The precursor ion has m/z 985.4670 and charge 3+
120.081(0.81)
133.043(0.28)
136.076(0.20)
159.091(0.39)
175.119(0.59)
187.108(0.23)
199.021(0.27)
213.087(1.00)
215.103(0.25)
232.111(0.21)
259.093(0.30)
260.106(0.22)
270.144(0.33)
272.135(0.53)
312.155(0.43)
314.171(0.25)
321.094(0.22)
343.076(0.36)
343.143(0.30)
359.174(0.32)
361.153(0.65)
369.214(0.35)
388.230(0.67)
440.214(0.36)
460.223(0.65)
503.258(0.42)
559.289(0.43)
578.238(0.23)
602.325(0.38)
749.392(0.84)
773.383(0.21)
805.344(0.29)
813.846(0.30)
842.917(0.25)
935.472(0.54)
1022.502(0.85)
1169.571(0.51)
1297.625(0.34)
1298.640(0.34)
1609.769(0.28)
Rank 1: VTC[+57.0215]VVVDVSEEEPDVQFSWFVDNVR, confident, 99%
PTMs: carbamidomethylation on C3
Calculated mass: 2953.3804 Da
Mass error: -0.4 ppm
Bonds covered: 13 of 24
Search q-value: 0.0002
Precursor neutral mass: 2953.379 Da
Order not shown by the fragments: V1-C3, V6-D7, V8-V15, N23-V24
Peak assignments: immonium F 120.08; immonium C(cam) 133.04; immonium W 159.09; y1 175.12; int. VS 187.11; int. PD 213.09; int. VD 215.10; int. C[+57.0215]V-CO 232.11; int. EE 259.09; int. C[+57.0215]V 260.11; int. PDV 312.16; int. VVD 314.17; b3-H2O 343.14; int. C[+57.0215]VV 359.17; b3 361.15; y3 388.23; int. PDVQ 440.21; b4 460.22; y4 503.26; b5 559.29; y5 602.33; y6 749.39; b7 773.38; y7 935.47; y8 1022.50; y9 1169.57; y10 1297.63; y10 isotope 1298.64

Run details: Biological source: Rattus norvegicus. Conditions of this sample: method: nanoLC-MS/MS, data-dependent acquisition, label-free. Digestion of the proteins employed trypsin.